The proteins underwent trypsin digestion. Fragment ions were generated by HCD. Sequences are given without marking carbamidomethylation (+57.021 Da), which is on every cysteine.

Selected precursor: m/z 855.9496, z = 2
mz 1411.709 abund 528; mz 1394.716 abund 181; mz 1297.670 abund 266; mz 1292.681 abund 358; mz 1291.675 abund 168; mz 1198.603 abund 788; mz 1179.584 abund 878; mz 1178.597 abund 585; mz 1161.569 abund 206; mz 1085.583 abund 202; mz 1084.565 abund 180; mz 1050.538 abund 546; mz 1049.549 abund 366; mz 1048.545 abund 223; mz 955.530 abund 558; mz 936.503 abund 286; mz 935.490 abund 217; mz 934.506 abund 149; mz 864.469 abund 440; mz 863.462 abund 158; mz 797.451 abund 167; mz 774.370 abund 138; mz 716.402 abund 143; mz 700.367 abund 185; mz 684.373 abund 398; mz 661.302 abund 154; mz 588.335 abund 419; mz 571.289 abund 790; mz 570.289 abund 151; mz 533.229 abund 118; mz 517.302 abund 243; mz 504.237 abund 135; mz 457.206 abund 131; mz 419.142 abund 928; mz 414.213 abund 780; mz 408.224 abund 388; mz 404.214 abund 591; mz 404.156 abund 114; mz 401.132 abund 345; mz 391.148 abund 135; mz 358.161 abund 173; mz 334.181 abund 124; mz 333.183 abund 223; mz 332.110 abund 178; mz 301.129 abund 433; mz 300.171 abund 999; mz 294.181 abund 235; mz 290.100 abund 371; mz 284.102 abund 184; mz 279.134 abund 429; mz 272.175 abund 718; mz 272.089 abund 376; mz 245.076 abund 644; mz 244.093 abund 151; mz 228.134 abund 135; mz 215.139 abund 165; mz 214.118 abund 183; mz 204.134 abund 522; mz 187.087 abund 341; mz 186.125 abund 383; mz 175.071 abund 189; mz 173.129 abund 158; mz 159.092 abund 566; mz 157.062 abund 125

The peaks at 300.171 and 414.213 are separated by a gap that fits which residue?
For a gap of 114.042, the match is asparagine (N), with residue mass 114.043.

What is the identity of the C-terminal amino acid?
Lysine, K.

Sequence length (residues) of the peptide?
It contains 14 residues.

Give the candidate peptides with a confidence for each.
IWNVNEGTLIYNFK
Conf.: 0.99

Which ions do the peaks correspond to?
294.18 y2
408.22 y3
571.29 y4
684.37 y5
797.45 y6
955.53 y8
1084.57 y9
1198.60 y10
1297.67 y11
1411.71 y12
300.17 b2
414.21 b3
1394.72 y12-17
272.18 a2
457.21 NVNE internal
159.09 imm. W
Apparently also in the isolation window: SSDEIENAFQALAEGK [z=2] - b2 175.07, y2 204.13, b3 290.10, y4 404.21, b4 419.14, y5 517.30, y6 588.34, y8 863.46, y10 1048.55